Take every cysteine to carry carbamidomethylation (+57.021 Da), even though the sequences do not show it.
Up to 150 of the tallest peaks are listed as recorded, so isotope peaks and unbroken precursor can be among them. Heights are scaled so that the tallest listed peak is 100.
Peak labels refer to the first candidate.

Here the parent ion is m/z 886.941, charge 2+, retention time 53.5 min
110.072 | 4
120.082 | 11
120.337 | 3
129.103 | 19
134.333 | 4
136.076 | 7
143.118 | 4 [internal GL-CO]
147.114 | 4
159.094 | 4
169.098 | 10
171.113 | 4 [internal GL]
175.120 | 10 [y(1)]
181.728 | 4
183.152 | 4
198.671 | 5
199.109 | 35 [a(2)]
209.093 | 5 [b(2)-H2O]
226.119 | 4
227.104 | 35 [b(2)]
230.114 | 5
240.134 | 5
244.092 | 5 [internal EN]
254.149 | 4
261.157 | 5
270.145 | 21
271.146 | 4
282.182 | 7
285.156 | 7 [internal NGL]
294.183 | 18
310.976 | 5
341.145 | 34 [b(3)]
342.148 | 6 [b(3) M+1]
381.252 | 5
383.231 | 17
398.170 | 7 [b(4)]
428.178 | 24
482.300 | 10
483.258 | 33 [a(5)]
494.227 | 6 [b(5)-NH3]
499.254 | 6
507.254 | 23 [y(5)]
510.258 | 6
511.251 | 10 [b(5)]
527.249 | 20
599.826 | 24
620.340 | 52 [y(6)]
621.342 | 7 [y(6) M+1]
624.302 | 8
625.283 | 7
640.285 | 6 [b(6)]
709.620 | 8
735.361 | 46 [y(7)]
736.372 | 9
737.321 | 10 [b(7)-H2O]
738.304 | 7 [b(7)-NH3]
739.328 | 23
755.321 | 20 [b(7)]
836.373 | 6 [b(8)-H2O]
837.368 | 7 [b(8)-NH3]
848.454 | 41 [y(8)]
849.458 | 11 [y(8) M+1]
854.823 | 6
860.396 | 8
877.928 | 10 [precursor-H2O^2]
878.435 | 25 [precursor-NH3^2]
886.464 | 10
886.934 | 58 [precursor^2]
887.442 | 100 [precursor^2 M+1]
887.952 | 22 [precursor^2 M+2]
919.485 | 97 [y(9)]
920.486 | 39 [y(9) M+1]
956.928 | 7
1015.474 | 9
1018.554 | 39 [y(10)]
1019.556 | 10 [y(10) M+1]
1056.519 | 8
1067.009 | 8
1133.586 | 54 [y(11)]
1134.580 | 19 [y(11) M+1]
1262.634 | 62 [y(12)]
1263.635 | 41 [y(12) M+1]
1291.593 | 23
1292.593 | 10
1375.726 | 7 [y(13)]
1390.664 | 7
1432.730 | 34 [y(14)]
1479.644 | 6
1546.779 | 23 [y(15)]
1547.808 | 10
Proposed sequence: PENGLEDVAIDLSSSAR (99%)
Modifications: none; Calculated mass: 1771.8588 Da; Share of listed intensity explained: 71%; Bonds covered: 12 of 16; Source protein: Visual system homeobox 1 (VSX1, Q9NZR4); Species: Homo sapiens

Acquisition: The analysed material came from Homo sapiens. For these spectra the fragmentation method was HCD.